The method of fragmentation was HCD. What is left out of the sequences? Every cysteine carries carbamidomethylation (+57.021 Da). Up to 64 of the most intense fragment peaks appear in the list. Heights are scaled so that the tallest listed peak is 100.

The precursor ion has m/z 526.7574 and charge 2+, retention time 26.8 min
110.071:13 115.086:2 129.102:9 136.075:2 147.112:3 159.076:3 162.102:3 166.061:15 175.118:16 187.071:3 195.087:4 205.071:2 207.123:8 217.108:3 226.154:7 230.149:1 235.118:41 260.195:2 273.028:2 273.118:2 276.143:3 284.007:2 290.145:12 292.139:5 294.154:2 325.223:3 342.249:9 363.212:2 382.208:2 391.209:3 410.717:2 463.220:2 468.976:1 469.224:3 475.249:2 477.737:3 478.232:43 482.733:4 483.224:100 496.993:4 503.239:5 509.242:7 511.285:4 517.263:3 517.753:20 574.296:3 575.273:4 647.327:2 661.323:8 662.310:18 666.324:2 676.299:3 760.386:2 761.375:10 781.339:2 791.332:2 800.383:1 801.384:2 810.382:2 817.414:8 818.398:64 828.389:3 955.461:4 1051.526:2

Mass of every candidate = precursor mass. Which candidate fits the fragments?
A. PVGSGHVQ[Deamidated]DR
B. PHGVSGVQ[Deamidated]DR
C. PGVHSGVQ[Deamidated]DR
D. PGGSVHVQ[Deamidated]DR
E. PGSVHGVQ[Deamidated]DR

Answer: B

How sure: 99%
Peak identities: immonium H (110.071), y1 (175.118), int. HG (195.087), a2 (207.123), b2-H2O (217.108), b2 (235.118), y2-NH3 (273.118), y2 (290.145), b3 (292.139), int. HGV (294.154), a4 (363.212), b4 (391.209), y9-H2O²⁺ (469.224), b5 (478.232), p-H2O²⁺ (517.753), y5 (575.273), y6 (662.310), y7 (761.375), y8-H2O (800.383), y8 (818.398), y9 (955.461)